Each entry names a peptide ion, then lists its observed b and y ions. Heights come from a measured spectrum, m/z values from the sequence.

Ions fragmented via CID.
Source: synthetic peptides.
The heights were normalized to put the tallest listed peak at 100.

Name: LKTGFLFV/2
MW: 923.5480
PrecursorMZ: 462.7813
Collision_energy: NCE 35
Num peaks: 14
242.186 50 b_2
265.155 45 y_2
343.234 4 b_3
378.239 12 y_3
400.255 5 b_4
404.242 64 b_7 2+
406.239 6 y_7 2+
525.307 5 y_4
547.324 19 b_5
582.329 3 y_5
660.408 47 b_6
683.376 100 y_6
807.476 65 b_7
811.471 8 y_7

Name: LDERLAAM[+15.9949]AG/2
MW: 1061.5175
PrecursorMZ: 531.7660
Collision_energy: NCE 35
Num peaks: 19
229.118 3 b_2
294.112 13 y_3
358.161 1 b_3
365.149 18 y_4
385.214 2 b_7 2+
417.711 2 y_8 2+
436.186 7 y_5
458.731 100 b_8 2+
475.224 2 y_9 2+
494.250 76 b_9 2+
514.262 13 b_4
549.270 7 y_6
627.346 9 b_5
698.383 42 b_6
705.371 2 y_7
769.420 26 b_7
834.414 7 y_8
916.456 25 b_8
949.441 1 y_9

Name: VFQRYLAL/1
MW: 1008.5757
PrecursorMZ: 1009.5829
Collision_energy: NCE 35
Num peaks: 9
375.203 10 b_3
479.286 2 y_4
531.304 79 b_4
635.388 19 y_5
694.367 24 b_5
763.446 16 y_6
807.451 33 b_6
878.488 100 b_7
910.515 4 y_7

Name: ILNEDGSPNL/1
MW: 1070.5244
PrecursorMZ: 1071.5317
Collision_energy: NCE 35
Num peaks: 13
343.198 23 y_3
430.230 5 y_4
470.261 5 b_4
487.251 4 y_5
585.288 25 b_5
602.278 12 y_6
642.309 5 b_6
729.341 100 b_7
731.321 12 y_7
826.394 4 b_8
845.364 35 y_8
940.437 63 b_9
958.448 11 y_9

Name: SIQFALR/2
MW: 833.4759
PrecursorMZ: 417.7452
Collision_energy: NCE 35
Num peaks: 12
175.119 5 y_1
201.123 31 b_2
288.203 6 y_2
317.687 55 y_5 2+
329.182 20 b_3
359.240 8 y_3
374.229 2 y_6 2+
476.250 5 b_4
506.309 45 y_4
547.287 3 b_5
634.367 100 y_5
660.372 3 b_6

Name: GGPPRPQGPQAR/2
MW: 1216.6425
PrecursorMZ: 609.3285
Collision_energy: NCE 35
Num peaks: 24
175.119 5 y_1
212.103 4 b_3
246.156 2 y_2
309.156 9 b_4
328.677 7 y_6 2+
374.215 4 y_3
422.725 4 b_9 2+
455.254 2 y_8 2+
465.257 26 b_5
471.267 9 y_4
486.754 12 b_10 2+
503.781 4 y_9 2+
522.273 23 b_11 2+
528.289 35 y_5
552.307 19 y_10 2+
562.310 4 b_6
580.818 9 y_11 2+
656.347 2 y_6
690.368 21 b_7
747.390 19 b_8
753.400 100 y_7
844.442 2 b_9
972.501 18 b_10
1043.538 33 b_11

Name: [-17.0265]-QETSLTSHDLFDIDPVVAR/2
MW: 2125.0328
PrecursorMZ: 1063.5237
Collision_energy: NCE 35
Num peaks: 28
345.224 1 y_3
541.346 100 y_5
542.246 31 b_5
643.293 3 b_6
656.373 9 y_6
698.865 4 y_12 2+
742.381 3 y_13 2+
769.457 18 y_7
793.354 4 b_14 2+
849.446 7 y_15 2+
867.384 5 b_8
884.484 16 y_8
892.963 3 y_16 2+
943.486 5 y_17 2+
982.411 19 b_9
1031.552 16 y_9
1095.495 11 b_10
1144.636 15 y_10
1242.564 11 b_11
1259.663 17 y_11
1357.591 20 b_12
1396.722 9 y_12
1470.675 9 b_13
1483.754 9 y_13
1584.802 7 y_14
1585.702 45 b_14
1880.891 1 b_17
1951.928 1 b_18

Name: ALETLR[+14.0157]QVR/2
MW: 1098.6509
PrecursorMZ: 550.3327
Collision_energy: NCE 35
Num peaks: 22
175.119 27 y_1
185.128 13 b_2
274.187 8 y_2
286.685 4 y_4 2+
314.171 5 b_3
343.227 6 y_5 2+
349.713 1 b_6 2+
393.751 100 y_6 2+
402.246 32 y_3
413.743 6 b_7 2+
415.219 7 b_4
458.272 13 y_7 2+
463.277 3 b_8 2+
514.814 6 y_8 2+
528.303 44 b_5
572.363 2 y_4
685.447 1 y_5
698.420 13 b_6
786.494 2 y_6
826.478 14 b_7
915.537 3 y_7
925.547 69 b_8